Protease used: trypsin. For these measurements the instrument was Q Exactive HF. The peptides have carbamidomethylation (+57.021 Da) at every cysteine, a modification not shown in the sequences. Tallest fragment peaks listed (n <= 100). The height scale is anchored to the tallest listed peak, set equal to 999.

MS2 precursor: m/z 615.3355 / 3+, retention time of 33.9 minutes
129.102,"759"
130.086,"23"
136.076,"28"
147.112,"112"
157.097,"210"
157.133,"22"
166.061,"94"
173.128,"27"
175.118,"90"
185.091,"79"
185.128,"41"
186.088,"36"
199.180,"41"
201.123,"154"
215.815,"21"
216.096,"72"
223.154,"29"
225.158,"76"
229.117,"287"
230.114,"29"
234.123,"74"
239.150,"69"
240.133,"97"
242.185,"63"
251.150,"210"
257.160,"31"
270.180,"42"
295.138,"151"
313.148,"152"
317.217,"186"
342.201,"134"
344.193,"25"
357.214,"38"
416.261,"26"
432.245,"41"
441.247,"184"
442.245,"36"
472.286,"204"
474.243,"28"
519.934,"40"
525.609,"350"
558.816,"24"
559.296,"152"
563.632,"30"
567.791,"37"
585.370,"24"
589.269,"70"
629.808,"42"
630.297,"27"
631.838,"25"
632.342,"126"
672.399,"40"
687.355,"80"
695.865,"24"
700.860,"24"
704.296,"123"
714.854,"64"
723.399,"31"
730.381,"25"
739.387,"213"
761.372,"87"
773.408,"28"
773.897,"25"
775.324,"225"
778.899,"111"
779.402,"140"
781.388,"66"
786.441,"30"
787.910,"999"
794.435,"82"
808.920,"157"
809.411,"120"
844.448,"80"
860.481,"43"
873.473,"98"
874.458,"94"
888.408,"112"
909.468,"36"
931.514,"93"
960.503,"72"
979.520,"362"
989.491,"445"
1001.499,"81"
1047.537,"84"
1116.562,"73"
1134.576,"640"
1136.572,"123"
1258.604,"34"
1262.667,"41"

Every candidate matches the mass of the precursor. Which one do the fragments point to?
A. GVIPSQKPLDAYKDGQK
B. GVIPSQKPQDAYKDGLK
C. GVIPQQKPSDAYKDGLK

Pick B, GVIPSQKPQDAYKDGLK.

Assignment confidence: almost certain
Ion assignments: y14^2 (787.910), a2 (129.102), y10 (1134.576), y14^3 (525.609), y13^2 (739.387), b2 (157.097), y3 (317.217), int PSQK (441.247), int PSQ (313.148), int PSQ-H2O (295.138), y14-NH3^2 (779.402), y1 (147.112), y14-H2O^2 (778.899), y7 (794.435), y15^2 (844.448), y12-NH3^2 (687.355), int PS (185.091), y10-H2O (1116.562), int SQ (216.096), a3 (242.185), b3 (270.180), y4 (432.245), y11 (1262.667), y10^2 (567.791), y8 (909.468), y6 (723.399), int QK (257.160), immonium Y (136.076), y13-H2O^2 (730.381), y11^2 (631.838), int SQK (344.193), y12^2 (695.865), y1-NH3 (130.086)